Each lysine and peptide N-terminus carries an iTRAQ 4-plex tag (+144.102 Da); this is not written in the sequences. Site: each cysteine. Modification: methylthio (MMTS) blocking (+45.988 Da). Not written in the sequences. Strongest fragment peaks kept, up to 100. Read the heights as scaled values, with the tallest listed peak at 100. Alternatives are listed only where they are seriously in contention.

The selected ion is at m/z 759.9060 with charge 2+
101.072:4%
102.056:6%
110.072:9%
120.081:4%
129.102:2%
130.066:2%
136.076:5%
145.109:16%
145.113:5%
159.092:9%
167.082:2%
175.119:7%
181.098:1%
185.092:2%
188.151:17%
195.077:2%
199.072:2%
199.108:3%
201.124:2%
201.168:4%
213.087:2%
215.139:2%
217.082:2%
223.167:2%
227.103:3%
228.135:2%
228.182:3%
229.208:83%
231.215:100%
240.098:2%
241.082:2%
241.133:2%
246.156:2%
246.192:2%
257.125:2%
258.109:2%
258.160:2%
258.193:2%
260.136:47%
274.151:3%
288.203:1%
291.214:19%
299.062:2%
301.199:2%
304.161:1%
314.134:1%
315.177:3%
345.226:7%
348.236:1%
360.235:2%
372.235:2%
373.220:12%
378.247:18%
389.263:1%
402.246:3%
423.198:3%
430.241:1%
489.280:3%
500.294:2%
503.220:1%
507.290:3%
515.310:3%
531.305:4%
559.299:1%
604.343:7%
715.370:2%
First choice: DIWVQEPESK
Certainty: very high, 99%
PTMs: only the fixed ones; Calculated monoisotopic mass: 1517.7969 Da; Mass error: +0.3 ppm; Cleavages seen: 7 of 9; Protein: Amine oxidase [flavin-containing] A (Maoa, Q64133); Residues: 470-479; Species: Mus musculus
Peak assignments: 260.136 is b1+, 291.214 is y1+, 378.247 is y2+, 145.109 is intact tag, 373.220 is b2+, 159.092 is W immonium, 604.343 is y4+, 345.226 is a2+, 102.056 is E immonium, 531.305 is a3+, 101.072 is Q immonium, 507.290 is y3+, 489.280 is y3-H2O+, 360.235 is y2-H2O+, 715.370 is y5-H2O+, 559.299 is b3+, 314.134 is int PES

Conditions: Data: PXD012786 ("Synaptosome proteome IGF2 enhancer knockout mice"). The biological source of the sample is Mus musculus. Recorded for this sample: strain: 129S1 background; material: striatal synaptosomes; itraq channels: wild type and Igf2 enhancer knockout striatum pools. The digest was prepared with trypsin. Acquisition instrument: Q Exactive.